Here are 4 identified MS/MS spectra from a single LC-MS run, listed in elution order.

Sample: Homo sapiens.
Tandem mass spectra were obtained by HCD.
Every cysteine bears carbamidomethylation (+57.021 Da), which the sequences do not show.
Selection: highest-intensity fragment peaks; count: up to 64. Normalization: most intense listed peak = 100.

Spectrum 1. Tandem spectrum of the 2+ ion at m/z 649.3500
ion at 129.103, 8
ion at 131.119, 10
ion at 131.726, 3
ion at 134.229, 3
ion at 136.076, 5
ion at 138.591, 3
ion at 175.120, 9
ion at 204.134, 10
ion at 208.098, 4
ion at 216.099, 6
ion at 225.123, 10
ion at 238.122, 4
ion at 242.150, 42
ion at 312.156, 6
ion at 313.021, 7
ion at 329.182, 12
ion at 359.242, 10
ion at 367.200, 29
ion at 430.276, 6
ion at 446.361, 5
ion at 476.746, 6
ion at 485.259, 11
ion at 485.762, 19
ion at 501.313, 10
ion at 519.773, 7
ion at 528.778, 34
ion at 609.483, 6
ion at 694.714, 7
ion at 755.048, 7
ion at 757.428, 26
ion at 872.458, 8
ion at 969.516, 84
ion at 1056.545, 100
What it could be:
1. IQSPDQQAALAR (confident)
Error: +5.3 ppm
Protein: Evolutionarily conserved signaling intermediate in Toll pathway, mitochondrial (ECSIT, Q9BQ95)
What each peak is:
175.120  y1
359.242  y3
430.276  y4
501.313  y5
757.428  y7
872.458  y8
969.516  y9
485.259  y9++
1056.545  y10
528.778  y10++
242.150  b2
329.182  b3
476.746  y9-NH3++
519.773  y10-H2O++
225.123  b2-NH3
312.156  b3-NH3
216.099  internal QS

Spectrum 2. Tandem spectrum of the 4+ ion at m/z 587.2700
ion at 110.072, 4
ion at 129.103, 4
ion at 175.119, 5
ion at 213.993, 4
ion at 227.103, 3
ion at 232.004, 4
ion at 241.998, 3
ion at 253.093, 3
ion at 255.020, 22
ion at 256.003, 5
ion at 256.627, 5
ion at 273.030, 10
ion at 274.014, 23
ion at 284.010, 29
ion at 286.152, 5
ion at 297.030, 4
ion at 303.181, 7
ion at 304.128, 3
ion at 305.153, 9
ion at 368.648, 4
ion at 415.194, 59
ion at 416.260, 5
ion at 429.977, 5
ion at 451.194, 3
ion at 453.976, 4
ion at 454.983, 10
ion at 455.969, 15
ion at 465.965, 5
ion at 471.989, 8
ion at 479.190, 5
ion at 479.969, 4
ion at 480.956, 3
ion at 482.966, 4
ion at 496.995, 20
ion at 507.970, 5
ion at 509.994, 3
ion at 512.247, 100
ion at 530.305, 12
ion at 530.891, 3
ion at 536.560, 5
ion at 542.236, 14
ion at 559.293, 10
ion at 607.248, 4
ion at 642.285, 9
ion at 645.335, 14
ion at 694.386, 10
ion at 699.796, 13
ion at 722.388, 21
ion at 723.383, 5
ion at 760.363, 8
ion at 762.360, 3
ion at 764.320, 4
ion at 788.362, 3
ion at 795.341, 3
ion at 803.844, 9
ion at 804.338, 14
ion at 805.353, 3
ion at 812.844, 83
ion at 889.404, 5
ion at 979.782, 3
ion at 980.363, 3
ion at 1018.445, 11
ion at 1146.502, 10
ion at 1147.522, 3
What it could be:
1. [Carbamyl]-LEEPPLPEDHQEEDDNLQR (confident)
Error: +4.3 ppm
Protein: Evolutionarily conserved signaling intermediate in Toll pathway, mitochondrial (ECSIT, Q9BQ95)
What each peak is:
175.119  y1
303.181  y2
416.260  y3
530.305  y4
645.335  y5
760.363  y6
889.404  y7
1018.445  y8
1146.502  y9
642.285  y10++
699.796  y11++
764.320  y12++
812.844  y13++
542.236  y13+++
286.152  y2-NH3
803.844  y13-H2O++
804.338  y13-NH3++
129.103  a1
479.190  internal PEDH
607.248  internal PEDHQ
110.072  imm. H

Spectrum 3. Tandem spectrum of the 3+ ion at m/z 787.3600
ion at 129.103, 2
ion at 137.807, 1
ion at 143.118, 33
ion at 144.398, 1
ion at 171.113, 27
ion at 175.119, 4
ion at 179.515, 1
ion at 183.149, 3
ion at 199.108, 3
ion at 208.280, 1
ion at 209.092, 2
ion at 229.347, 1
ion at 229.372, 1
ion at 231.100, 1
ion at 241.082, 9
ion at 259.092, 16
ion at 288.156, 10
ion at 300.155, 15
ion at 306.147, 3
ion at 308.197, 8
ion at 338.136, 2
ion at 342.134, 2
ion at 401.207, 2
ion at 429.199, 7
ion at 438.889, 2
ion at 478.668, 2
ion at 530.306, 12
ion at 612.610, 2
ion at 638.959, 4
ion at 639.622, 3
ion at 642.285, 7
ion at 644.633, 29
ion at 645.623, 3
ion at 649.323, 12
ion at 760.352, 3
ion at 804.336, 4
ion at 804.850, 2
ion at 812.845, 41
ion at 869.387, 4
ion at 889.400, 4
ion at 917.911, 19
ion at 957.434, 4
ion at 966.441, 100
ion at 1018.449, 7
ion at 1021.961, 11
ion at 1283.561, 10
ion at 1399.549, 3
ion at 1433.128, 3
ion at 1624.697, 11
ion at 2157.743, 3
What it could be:
1. GLEEPPLPEDHQEEDDNLQR (confident)
Error: +0.7 ppm
Protein: Evolutionarily conserved signaling intermediate in Toll pathway, mitochondrial (ECSIT, Q9BQ95)
What each peak is:
175.119  y1
530.306  y4
760.352  y6
889.400  y7
1018.449  y8
1283.561  y10
642.285  y10++
1624.697  y13
812.845  y13++
869.387  y14++
917.911  y15++
966.441  y16++
171.113  b2
300.155  b3
429.199  b4
804.336  y13-NH3++
957.434  y16-H2O++
1021.961  y17-H2O++
143.118  a2
241.082  internal EE-H2O
259.092  internal EE
308.197  internal PPL
649.323  internal PPLPED

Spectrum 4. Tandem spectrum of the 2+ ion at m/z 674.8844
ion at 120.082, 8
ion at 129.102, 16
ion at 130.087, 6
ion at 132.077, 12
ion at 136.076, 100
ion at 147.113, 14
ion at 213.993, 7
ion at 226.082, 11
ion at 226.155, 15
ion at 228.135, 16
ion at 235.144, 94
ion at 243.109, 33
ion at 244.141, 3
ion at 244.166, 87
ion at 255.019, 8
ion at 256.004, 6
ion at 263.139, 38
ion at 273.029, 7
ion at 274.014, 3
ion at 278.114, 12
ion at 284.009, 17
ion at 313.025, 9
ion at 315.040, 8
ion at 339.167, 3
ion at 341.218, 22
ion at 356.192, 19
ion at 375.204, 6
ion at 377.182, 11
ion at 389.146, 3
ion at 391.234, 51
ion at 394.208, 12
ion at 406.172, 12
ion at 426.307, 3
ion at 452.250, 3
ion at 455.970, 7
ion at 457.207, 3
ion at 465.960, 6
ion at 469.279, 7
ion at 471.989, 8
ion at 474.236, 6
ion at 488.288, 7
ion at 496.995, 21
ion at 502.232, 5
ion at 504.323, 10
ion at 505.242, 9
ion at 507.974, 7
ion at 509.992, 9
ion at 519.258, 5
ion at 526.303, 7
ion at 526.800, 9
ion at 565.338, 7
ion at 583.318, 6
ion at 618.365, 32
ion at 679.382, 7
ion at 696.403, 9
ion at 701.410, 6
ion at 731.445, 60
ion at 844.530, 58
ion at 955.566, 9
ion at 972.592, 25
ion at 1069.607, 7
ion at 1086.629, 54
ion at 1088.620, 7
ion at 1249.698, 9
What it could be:
1. VYNQLLNIFPK (confident)
Error: -0.6 ppm
Protein: Evolutionarily conserved signaling intermediate in Toll pathway, mitochondrial (ECSIT, Q9BQ95)
What each peak is:
147.113  y1
244.166  y2
391.234  y3
504.323  y4
618.365  y5
731.445  y6
844.530  y7
972.592  y8
1086.629  y9
1249.698  y10
263.139  b2
377.182  b3
505.242  b4
129.102  y1-H2O
130.087  y1-NH3
226.155  y2-H2O
955.566  y8-NH3
1069.607  y9-NH3
235.144  a2
228.135  internal LN
243.109  internal NQ
278.114  internal YN
341.218  internal LLN
356.192  internal NQL
375.204  internal NIF
406.172  internal YNQ
469.279  internal NQLL
488.288  internal LNIF
519.258  internal YNQL
120.082  imm. F
136.076  imm. Y